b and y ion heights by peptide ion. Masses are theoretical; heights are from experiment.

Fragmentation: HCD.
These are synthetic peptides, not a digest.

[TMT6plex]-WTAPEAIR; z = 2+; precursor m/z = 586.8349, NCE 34
175.12=10000 (y1)
288.20=500 (y2)
359.24=6401 (y3)
416.25=4800 (b1)
517.30=2800 (b2)
585.34=3000 (y5)
588.33=8398 (b3)
656.37=2400 (y6)
685.39=100 (b4)
757.42=7300 (y7)
814.43=7798 (b5)
885.47=8398 (b6)
998.55=3000 (b7)

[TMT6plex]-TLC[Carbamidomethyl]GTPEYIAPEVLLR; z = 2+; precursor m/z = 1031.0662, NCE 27
175.12=3501 (y1)
288.20=500 (y2)
331.22=3501 (b1)
401.29=900 (y3)
444.30=4299 (b2)
500.36=2800 (y4)
604.33=3301 (b3)
661.35=1500 (b4)
726.45=3301 (y6)
762.40=10000 (b5)
797.49=3101 (y7)
910.57=1100 (y8)
988.50=2700 (b7)
1073.64=2100 (y9)
1151.56=1200 (b8)
1264.64=2000 (b9)
1299.73=6699 (y11)
1335.68=2900 (b10)
1400.78=400 (y12)
1457.80=1000 (y13)
1561.78=700 (b12)
1617.83=1100 (y14)
1660.85=600 (b13)

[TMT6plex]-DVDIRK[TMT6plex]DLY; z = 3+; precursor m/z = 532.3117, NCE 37
182.08=200 (y1)
345.20=900 (b1)
444.27=500 (b2)
462.28=100 (y5 2+)
518.82=10000 (y6 2+)
559.29=7500 (b3)
625.87=300 (y8 2+)
767.45=200 (y4)

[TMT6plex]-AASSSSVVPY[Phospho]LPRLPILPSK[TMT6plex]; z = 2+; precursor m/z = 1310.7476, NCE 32
301.21=700 (b1)
372.24=1300 (b2)
376.28=2100 (y1)
459.28=700 (b3)
546.31=700 (b4)
560.36=4299 (y3)
633.34=1200 (b5)
673.44=1700 (y4)
720.37=1801 (b6)
819.44=3701 (b7)
852.00=1000 (y12 2+)
869.46=800 (b14 2+)
883.58=3301 (y6)
918.51=10000 (b8)
974.53=800 (b16 2+)
996.67=800 (y7)
1031.07=1700 (b17 2+)
1160.65=600 (y19 2+)
1249.82=1700 (y9)
1371.68=900 (b11)
1702.99=4099 (y12)
1737.91=800 (b14)
1802.05=900 (y13)

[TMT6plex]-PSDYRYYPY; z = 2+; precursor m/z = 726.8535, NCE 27
279.13=3301 (y2)
424.73=1100 (b5 2+)
442.20=500 (y3)
506.26=800 (b6 2+)
529.28=9102 (b3)
587.79=2600 (b7 2+)
636.32=900 (b8 2+)
692.35=300 (b4)
761.36=400 (y5)
848.45=200 (b5)
924.43=10000 (y6)
1039.45=200 (y7)
1126.48=300 (y8)
1174.57=700 (b7)

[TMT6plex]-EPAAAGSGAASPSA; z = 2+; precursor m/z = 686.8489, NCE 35
177.09=2100 (y2)
274.14=10000 (y3)
359.21=3301 (b1)
361.17=1700 (y4)
527.30=1200 (b3)
598.34=2600 (b4)
669.38=2700 (b5)
726.40=1600 (b6)
813.43=1000 (b7)
870.45=1700 (b8)
941.49=3301 (b9)
1012.53=3301 (b10)
1099.56=2100 (b11)

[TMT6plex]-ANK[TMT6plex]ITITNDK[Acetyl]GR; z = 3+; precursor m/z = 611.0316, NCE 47
175.12=3501 (y1)
232.14=1100 (y2)
301.21=2000 (b1)
386.76=2400 (b3 2+)
402.25=10000 (y3)
415.25=1100 (b2)
443.30=1400 (b4 2+)
493.82=3101 (b5 2+)
517.27=700 (y4)
550.37=700 (b6 2+)
600.89=300 (b7 2+)
631.32=700 (y5)
715.42=900 (b9 2+)
732.36=1100 (y6)
772.51=300 (b3)
845.45=800 (y7)
946.50=1600 (y8)
1059.58=700 (y9)